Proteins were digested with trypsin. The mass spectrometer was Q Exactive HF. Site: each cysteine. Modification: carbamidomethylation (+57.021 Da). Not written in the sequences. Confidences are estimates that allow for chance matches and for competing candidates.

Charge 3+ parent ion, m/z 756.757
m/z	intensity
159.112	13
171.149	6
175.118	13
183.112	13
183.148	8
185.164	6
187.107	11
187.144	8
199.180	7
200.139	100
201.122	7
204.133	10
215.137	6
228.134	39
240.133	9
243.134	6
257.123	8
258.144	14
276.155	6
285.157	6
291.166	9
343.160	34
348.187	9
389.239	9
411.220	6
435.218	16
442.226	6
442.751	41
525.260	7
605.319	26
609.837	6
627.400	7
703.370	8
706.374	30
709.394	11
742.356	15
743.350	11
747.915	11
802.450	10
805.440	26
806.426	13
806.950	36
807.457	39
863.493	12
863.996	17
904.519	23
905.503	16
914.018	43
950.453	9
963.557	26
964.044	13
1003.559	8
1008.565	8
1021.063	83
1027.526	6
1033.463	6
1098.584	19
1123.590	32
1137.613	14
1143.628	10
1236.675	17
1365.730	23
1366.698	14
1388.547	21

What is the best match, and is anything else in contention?
NIDVTIPRDQLVVVTGLSGSGK
Probability correct: 0.98

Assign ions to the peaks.
204.133 -> y2, 291.166 -> y3, 348.187 -> y4, 435.218 -> y5, 605.319 -> y7, 706.374 -> y8, 805.440 -> y9, 904.519 -> y10, 1003.559 -> y11, 806.950 -> y16++, 863.493 -> y17++, 914.018 -> y18++, 963.557 -> y19++, 1021.063 -> y20++, 228.134 -> b2, 343.160 -> b3, 442.226 -> b4, 187.107 -> y2-NH3, 905.503 -> y18-NH3++, 525.260 -> b5-H2O, 200.139 -> a2, 183.112 -> internal-VT-H2O, 187.144 -> internal-TI-CO, 201.122 -> internal-VT, 215.137 -> internal-TI, 240.133 -> internal-VTG-H2O, 258.144 -> internal-VTG, 709.394 -> internal-PRDQLV, 807.457 -> y16++ 13C, 863.996 -> y17++ 13C

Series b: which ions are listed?
b2, b3 and b4.

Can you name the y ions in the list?
y2, y3, y4, y5, y7, y8, y9, y10, y11, y16, y17, y18, y19 and y20.

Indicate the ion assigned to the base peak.
Peak at m/z 200.139, assigned a2: the first 2 residues (NI), charge 1+, minus CO.

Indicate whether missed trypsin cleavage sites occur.
1 missed: after R8.